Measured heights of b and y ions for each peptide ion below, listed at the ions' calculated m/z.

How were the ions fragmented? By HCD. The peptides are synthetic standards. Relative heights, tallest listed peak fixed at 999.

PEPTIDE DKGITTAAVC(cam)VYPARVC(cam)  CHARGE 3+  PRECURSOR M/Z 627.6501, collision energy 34
- [602.308 999] (y5)
- [765.371 440] (y6)
- [301.658 230] (y5 2+)
- [758.404 180] (b8)
- [864.440 170] (y7)
- [857.473 120] (b9)
- [1024.470 120] (y8)
- [687.367 100] (b7)
- [505.255 90] (y4)
- [179.048 70] (y1)
- [1017.503 60] (b10)
- [379.706 40] (b8 2+)
- [414.235 40] (b4)
- [244.129 30] (b2)
- [344.187 30] (b7 2+)
- [383.189 30] (y6 2+)
- [515.282 30] (b5)
- [1116.572 30] (b11)
- [278.117 20] (y2)
- [429.240 20] (b9 2+)
- [434.218 20] (y3)
- [616.330 20] (b6)

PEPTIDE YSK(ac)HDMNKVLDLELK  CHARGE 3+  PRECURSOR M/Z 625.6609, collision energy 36
- [730.435 999] (y6)
- [260.197 859] (y2)
- [147.113 739] (y1)
- [502.324 519] (y4)
- [673.294 420] (b5)
- [829.503 410] (y7)
- [617.350 390] (y5)
- [918.377 350] (b7)
- [573.274 310] (b9 2+)
- [804.334 270] (b6)
- [727.887 200] (y12 2+)
- [389.239 160] (y3)
- [1046.472 160] (b8)
- [421.208 140] (b3)
- [856.456 140] (y14 2+)
- [251.103 130] (b2)
- [523.740 120] (b8 2+)
- [687.330 120] (b11 2+)
- [558.267 60] (b4)
- [1317.708 60] (y11)
- [337.151 50] (b5 2+)
- [812.940 50] (y13 2+)
- [957.598 50] (y8)
- [1202.681 50] (y10)
- [743.872 40] (b12 2+)

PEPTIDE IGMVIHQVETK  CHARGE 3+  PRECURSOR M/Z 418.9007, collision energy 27
- [571.305 999] (y10 2+)
- [741.389 380] (y6)
- [248.160 270] (y2)
- [427.740 220] (y7 2+)
- [371.198 200] (y6 2+)
- [477.274 200] (y8 2+)
- [854.473 190] (y7)
- [542.795 160] (y9 2+)
- [604.330 150] (y5)
- [147.113 90] (y1)
- [171.113 90] (b2)
- [476.271 80] (y4)
- [953.541 70] (y8)
- [377.203 40] (y3)
- [401.222 30] (b4)
- [302.153 20] (b3)

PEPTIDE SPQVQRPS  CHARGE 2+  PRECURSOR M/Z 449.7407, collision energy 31
- [586.331 999] (y5)
- [714.389 899] (y6)
- [406.225 509] (y7 2+)
- [487.262 509] (y4)
- [185.092 270] (b2)
- [348.693 240] (b6 2+)
- [359.204 200] (y3)
- [203.103 190] (y2)
- [696.379 140] (b6)

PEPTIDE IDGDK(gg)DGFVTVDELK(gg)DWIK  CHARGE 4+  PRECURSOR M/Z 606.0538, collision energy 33
- [1160.595 999] (y8)
- [803.441 829] (y5)
- [561.303 559] (y4)
- [147.113 539] (y1)
- [229.118 460] (b2)
- [916.525 430] (y6)
- [680.859 320] (y10 2+)
- [962.421 310] (b8)
- [1045.568 290] (y7)
- [1259.663 260] (y9)
- [446.276 240] (y3)
- [1360.711 200] (y10)
- [630.335 180] (y9 2+)
- [260.197 170] (y2)
- [580.801 170] (y8 2+)
- [815.353 130] (b7)
- [458.766 100] (y6 2+)
- [730.393 100] (y11 2+)
- [1061.490 90] (b9)
- [758.332 80] (b6)
- [286.140 60] (b3)
- [402.224 60] (y5 2+)
- [401.167 50] (b4)

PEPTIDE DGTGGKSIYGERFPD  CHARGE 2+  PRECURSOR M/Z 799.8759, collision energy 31
- [1083.510 999] (y9)
- [742.362 839] (y14 2+)
- [883.394 769] (y7)
- [720.331 509] (y6)
- [231.098 310] (y2)
- [996.479 310] (y8)
- [663.328 250] (y12 2+)
- [603.273 230] (b7)
- [611.297 190] (b12 2+)
- [684.831 190] (b13 2+)
- [534.267 160] (y4)
- [713.852 160] (y13 2+)
- [716.357 160] (b8)
- [516.241 150] (b6)
- [606.306 140] (y10 2+)
- [634.817 120] (y11 2+)
- [733.357 120] (b14 2+)
- [388.146 110] (b5)
- [378.166 90] (y3)
- [879.421 80] (b9)
- [1211.605 70] (y10)
- [1268.627 70] (y11)
- [1325.648 70] (y12)
- [274.103 50] (b3)
- [1065.485 50] (b11)
- [1368.654 50] (b13)
- [331.125 30] (b4)

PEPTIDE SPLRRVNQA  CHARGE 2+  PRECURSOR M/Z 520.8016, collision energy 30
- [412.248 999] (b7 2+)
- [476.278 874] (b8 2+)
- [477.286 375] (y8 2+)
- [305.693 312] (b5 2+)
- [454.277 312] (b4)
- [185.092 250] (b2)
- [218.114 250] (y2)
- [332.156 250] (y3)
- [587.326 250] (y5)
- [355.227 187] (b6 2+)
- [428.759 187] (y7 2+)
- [298.176 125] (b3)

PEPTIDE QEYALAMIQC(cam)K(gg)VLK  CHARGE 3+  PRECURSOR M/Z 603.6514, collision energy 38
- [761.434 999] (y5)
- [889.492 949] (y6)
- [147.113 779] (y1)
- [1002.576 500] (y7)
- [601.403 410] (y4)
- [676.330 340] (b6)
- [260.197 330] (y2)
- [258.108 260] (b2)
- [359.265 250] (y3)
- [492.209 230] (b4)
- [1133.617 220] (y8)
- [421.172 180] (b3)
- [1204.654 180] (y9)
- [605.293 140] (b5)
- [501.792 90] (y7 2+)

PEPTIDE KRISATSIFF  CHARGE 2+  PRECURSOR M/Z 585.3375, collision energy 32
- [857.520 999] (b8)
- [313.155 869] (y2)
- [744.436 410] (b7)
- [166.086 350] (y1)
- [429.264 200] (b8 2+)
- [1004.589 190] (b9)
- [372.722 180] (b7 2+)
- [657.404 90] (b6)
- [502.798 70] (b9 2+)
- [556.357 50] (b5)
- [285.203 20] (b2)
- [329.206 20] (b6 2+)
- [485.319 20] (b4)

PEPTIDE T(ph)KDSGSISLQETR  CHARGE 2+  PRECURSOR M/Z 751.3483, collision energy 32
- [1077.553 999] (y10)
- [1192.580 460] (y11)
- [733.384 260] (y6)
- [990.521 180] (y9)
- [660.841 170] (y12 2+)
- [276.167 150] (y2)
- [846.468 110] (y7)
- [933.500 110] (y8)
- [533.268 70] (y4)
- [646.352 60] (y5)
- [175.119 40] (y1)
- [405.209 40] (y3)
- [1320.675 20] (y12)

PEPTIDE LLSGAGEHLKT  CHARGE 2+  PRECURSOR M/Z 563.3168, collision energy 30
- [899.458 999] (y9)
- [227.175 390] (b2)
- [450.233 220] (y9 2+)
- [812.426 170] (y8)
- [506.775 130] (y10 2+)
- [248.160 100] (y2)
- [684.367 100] (y6)
- [1012.542 80] (y10)
- [314.207 60] (b3)
- [498.303 60] (y4)
- [755.405 50] (y7)
- [765.389 40] (b8)
- [120.066 30] (y1)
- [406.717 30] (y8 2+)
- [503.788 30] (b10 2+)
- [878.473 30] (b9)
- [361.245 20] (y3)
- [378.206 20] (y7 2+)
- [627.346 20] (y5)
- [442.266 10] (b5)